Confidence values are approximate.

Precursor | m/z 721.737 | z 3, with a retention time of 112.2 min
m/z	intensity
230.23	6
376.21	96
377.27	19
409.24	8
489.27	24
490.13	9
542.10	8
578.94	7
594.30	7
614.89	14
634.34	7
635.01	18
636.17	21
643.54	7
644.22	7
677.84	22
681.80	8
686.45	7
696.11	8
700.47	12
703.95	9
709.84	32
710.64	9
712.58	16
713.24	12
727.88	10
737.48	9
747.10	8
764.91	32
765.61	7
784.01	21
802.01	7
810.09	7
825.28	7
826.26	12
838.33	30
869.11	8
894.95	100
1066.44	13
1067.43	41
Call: [TMT6plex]-NVVASLAQALQELSTSFR [about even]
Neutral mass: 2162.189 Da
Explained peaks: 409.24 (y3), 700.47 (b5), 727.88 (b12++), 784.01 (b13++), 869.11 (b15-H2O++)

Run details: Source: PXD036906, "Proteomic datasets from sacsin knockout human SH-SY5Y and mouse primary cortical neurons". Species: Mus musculus. The protease here was trypsin. The experiment used CID for fragmentation. The fragment scans are low resolution (about ±0.5 m/z).